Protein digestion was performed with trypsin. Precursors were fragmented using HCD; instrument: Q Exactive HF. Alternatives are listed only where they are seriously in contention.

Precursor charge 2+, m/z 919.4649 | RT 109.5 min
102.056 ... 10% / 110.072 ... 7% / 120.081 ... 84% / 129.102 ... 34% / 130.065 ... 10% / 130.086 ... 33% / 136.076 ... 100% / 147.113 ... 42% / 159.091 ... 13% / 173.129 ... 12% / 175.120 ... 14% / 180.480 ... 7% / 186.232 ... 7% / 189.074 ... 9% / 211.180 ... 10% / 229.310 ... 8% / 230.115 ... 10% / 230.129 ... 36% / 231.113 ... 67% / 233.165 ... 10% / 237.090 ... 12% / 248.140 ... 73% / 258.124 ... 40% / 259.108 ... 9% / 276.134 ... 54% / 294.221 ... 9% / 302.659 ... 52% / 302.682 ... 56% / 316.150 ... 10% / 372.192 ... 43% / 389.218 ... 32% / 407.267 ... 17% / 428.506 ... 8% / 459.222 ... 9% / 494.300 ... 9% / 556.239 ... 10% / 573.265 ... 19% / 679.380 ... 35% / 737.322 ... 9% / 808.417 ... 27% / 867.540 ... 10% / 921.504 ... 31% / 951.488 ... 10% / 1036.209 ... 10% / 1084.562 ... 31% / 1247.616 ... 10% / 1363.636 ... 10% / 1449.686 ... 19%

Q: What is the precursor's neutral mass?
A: That works out to 1836.915 Da: (m/z − 1.00728) × 2.

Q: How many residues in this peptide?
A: The peptide has 15 residues.

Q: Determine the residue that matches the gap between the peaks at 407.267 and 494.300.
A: The residue mass of serine (S) is 87.032, which matches the gap of 87.033.

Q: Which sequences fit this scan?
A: QFLSDYYLENASFLK
Reliability: high

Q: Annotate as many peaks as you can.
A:
E immonium 102.06
F immonium 120.08
y1-H2O 129.10
y1-NH3 130.09
Y immonium 136.08
y1 147.11
a2 248.14
b2-H2O 258.12
b2-NH3 259.11
b2 276.13
LSD internal 316.15
b3-NH3 372.19
b3 389.22
y3 407.27
b4-NH3 459.22
y4 494.30
b5-H2O 573.27
y6 679.38
b6-NH3 737.32
y7 808.42
y8 921.50
y9 1084.56
y10 1247.62
y12 1449.69

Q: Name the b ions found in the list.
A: b2 and b3.